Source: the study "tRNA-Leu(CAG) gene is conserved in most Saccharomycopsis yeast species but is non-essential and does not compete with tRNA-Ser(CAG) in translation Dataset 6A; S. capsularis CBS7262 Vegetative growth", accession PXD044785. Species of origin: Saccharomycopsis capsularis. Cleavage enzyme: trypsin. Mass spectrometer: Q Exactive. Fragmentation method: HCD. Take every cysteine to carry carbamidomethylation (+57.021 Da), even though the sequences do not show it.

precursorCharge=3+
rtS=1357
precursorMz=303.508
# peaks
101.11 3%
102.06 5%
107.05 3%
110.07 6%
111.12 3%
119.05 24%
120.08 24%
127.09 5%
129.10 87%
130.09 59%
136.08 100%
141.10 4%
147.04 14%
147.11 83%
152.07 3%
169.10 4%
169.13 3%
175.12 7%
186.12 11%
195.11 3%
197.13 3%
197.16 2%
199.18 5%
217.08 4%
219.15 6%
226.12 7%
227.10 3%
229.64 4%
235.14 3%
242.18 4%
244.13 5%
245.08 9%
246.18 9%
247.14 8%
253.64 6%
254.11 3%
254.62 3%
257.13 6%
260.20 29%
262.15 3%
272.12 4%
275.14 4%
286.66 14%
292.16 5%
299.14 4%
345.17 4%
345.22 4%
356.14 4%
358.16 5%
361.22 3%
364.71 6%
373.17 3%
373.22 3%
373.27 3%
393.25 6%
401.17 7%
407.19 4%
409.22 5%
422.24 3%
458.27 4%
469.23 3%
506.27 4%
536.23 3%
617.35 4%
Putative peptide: YKDEIIK (very strong)
Chemical formula: C42H69N9O13; Monoisotopic mass: 907.5015 Da; Bonds covered: 6 of 6; Protein match: dihydrolipoyllysine-residue succinyltransferase (DASC09_058470, A0AAV5QUA5); Neutral mass: 907.502 Da
Explained peaks: {"y1": 147.11, "y2": 260.20, "y5": 617.35, "y6++": 373.22, "b2": 292.16, "b3": 407.19, "b4": 536.23, "y1-H2O": 129.10, "y1-NH3": 130.09, "y2-H2O": 242.18, "y6-NH3++": 364.71, "b2-NH3": 275.14, "internal DE-CO": 217.08, "internal KD": 244.13, "internal DE": 245.08, "internal DEI": 358.16, "internal KDE": 373.17, "imm K": 101.11, "imm E": 102.06, "imm Y": 136.08}